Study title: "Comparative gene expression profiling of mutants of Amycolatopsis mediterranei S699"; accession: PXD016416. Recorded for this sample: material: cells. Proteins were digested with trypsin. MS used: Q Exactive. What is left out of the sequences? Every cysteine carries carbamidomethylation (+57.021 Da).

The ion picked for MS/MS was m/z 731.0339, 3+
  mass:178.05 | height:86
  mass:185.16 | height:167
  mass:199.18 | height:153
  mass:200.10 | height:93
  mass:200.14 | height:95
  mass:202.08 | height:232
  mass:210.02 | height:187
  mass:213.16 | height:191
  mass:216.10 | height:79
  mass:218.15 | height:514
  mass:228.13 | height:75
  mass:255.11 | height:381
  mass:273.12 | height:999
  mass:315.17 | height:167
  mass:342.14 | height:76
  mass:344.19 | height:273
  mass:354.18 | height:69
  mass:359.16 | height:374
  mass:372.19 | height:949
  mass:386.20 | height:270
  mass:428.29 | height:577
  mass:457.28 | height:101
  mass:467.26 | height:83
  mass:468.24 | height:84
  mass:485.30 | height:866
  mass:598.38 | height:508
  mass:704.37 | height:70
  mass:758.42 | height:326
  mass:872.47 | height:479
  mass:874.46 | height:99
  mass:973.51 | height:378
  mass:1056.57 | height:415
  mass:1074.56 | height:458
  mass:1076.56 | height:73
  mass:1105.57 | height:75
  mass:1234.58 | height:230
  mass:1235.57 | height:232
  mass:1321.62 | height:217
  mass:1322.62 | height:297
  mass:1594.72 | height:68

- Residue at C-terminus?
  Lysine, written K.

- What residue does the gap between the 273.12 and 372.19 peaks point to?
  The difference is 99.07, which corresponds to valine (V), residue mass 99.07.

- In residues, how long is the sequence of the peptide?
  The peptide has 21 residues.

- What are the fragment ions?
  273.12 b(3), 372.19 b(4), 485.30 y(5), 428.29 y(4), 218.15 y(2), 872.47 y(8), 1074.56 y(10), 255.11 b(3)-H2O, 973.51 y(9), 758.42 y(7), 1322.62 y(12) isotope, 344.19 a(4), 386.20 int. ISNA, 202.08 int. SN, 1234.58 y(11), 1321.62 y(12), 213.16 int. VI, 315.17 int. SQV, 185.16 int. VI-CO, 200.14 y(2)-H2O, 468.24 b(5)-NH3, 467.26 b(5)-H2O, 216.10 int. SQ, 228.13 int. QV, 354.18 b(4)-H2O

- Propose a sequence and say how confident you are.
  GSQVIISNASCTTNCLGPLAK (99%)

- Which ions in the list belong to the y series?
  y2, y4, y5, y7, y8, y9, y10, y11 and y12.

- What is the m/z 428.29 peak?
  The peak at m/z 428.29 belongs to y(4), i.e. the last 4 residues (PLAK), charge 1+.

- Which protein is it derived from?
  Glyceraldehyde-3-phosphate dehydrogenase (RAM_14220, A0A9R0NVE4), residues 142 to 162.

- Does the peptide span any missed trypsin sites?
  No missed sites.